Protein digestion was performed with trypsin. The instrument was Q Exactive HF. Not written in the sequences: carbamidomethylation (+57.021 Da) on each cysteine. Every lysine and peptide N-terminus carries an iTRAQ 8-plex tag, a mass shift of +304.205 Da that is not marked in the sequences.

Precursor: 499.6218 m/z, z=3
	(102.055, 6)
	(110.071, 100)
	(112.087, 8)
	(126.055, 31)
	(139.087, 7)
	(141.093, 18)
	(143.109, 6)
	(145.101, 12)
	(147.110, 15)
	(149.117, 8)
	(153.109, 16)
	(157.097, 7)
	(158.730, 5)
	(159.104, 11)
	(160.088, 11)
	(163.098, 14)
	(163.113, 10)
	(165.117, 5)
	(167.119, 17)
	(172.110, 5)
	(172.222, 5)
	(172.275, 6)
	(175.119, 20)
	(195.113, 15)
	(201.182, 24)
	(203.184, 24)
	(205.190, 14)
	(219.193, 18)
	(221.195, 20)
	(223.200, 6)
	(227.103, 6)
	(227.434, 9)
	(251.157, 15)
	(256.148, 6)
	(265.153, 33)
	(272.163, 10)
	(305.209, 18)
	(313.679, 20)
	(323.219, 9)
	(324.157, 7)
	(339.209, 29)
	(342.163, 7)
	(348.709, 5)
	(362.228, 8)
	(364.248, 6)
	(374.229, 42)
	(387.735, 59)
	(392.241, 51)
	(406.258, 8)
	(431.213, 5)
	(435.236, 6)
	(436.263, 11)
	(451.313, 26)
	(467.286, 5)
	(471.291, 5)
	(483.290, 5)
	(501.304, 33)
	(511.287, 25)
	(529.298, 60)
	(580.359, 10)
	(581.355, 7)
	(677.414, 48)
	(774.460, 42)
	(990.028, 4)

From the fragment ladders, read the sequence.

At charge 3+, a precursor m/z of 499.6218 gives a neutral mass of 1495.844 Da.

Reading from the C-terminal end, the y series starts at water plus a proton (19.018):
y1 451.313: +432.295 = K(+304.21)
y2 580.359: +129.046 = E
y3 677.414: +97.055 = P
y4 774.460: +97.046 = P
Intact peptide (MH+) less the final y ion: 722.39 = a gap, left open

b series, read from the N-terminus, starting from a proton (1.007):
b1 392.241: +391.234 = S with the terminal +304.21
b2 529.298: +137.057 = H

Given the precursor mass, the b ion at 529.298 and the y ion at 774.460 break bonds that are 194.10 apart: a gap that may be G + H, or P + P (this step gives no order)

So far the sequence reads SH[194.10]PPEK, with masses in place of the unread parts.

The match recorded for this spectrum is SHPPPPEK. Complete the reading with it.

- PP: calculated 194.106, observed 194.10
Whole peptide: calculated 1495.861 Da, measured 1495.844.

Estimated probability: 0.90
Assignments: 102.055 [immonium E], 110.071 [immonium H], 227.103 [int(PE)], 256.148 [b2-H2O++], 265.153 [b2++], 305.209 [whole tag], 313.679 [b3++], 339.209 [y3++], 364.248 [a1], 387.735 [y4++], 392.241 [b1], 436.263 [y5++], 451.313 [y1], 501.304 [a2], 511.287 [b2-H2O], 529.298 [b2], 580.359 [y2], 677.414 [y3], 774.460 [y4]